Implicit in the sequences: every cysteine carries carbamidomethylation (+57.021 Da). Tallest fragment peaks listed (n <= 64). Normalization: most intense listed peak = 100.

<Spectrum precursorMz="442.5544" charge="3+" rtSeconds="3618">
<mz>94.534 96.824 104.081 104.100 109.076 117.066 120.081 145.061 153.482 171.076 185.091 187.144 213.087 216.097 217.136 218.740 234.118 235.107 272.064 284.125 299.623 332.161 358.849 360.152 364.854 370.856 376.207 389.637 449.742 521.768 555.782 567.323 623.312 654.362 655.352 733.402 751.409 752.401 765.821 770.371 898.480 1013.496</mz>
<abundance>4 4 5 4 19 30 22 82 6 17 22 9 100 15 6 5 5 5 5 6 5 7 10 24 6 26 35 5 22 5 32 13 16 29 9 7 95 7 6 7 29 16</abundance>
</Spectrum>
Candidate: SGAPDFPSTYRK, very strong
Modified residues: none | Error: +0.2 ppm | Cleavages seen: 7 of 11 | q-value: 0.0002 | Observed mass: 1324.641 Da
Assignments:
117.066	a(2)
120.081	F immonium
145.061	b(2)
185.091	internal PS
213.087	internal PD
216.097	b(3)
284.125	internal APD
332.161	internal FPS
360.152	internal PDF
370.856	y(9)^3
376.207	y(6)^2
449.742	y(7)^2
555.782	y(9)^2
567.323	y(4)
654.362	y(5)
733.402	y(6)-H2O
751.409	y(6)
898.480	y(7)
1013.496	y(8)

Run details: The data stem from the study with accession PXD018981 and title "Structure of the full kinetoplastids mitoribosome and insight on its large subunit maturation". Species listed for the study: Leishmania tarentolae and Trypanosoma cruzi cruzi. Peptides were produced with trypsin as the protease. Instrument | Q Exactive.